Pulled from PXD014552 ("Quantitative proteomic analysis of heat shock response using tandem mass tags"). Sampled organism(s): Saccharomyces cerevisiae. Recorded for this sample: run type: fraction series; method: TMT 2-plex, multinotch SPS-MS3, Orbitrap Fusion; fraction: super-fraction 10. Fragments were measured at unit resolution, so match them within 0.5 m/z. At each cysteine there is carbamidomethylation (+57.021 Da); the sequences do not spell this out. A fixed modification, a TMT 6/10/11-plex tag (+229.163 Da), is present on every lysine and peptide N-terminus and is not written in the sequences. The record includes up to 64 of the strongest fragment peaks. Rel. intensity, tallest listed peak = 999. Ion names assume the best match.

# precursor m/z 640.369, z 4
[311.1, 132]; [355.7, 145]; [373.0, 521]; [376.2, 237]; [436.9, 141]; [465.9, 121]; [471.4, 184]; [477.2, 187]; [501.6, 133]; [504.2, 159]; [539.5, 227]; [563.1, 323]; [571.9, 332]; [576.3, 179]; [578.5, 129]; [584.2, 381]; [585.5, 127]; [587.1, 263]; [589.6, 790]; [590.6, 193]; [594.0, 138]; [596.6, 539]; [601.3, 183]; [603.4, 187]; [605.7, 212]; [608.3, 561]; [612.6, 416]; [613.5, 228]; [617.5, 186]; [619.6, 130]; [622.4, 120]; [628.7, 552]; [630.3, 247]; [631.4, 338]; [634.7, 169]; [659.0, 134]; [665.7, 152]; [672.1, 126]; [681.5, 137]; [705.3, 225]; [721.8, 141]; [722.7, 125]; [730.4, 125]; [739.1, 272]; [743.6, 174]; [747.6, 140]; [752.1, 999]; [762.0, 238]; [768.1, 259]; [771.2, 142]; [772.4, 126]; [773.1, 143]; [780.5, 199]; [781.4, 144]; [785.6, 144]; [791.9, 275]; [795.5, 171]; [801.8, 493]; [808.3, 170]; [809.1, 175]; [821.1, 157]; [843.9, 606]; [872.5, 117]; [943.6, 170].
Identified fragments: b2 = 471.4 | y13+++ = 563.1 | b3 = 584.2 | b10++ = 608.3 | b12++ = 721.8 | y11++ = 752.1 | y13++ = 843.9 | b6 = 872.5 | b7 = 943.6
Ranked matches:
1. QLLCGAAIGTIDADKERLR [99%]
Mods: only the fixed ones
Formula: C104[13C]8H194N30[15N]2O33S
Matched intensity: 22%
Bond coverage: 7 of 18
From protein: Inosine-5'-monophosphate dehydrogenase 3 (IMD3, P50095)
Taxon: Saccharomyces cerevisiae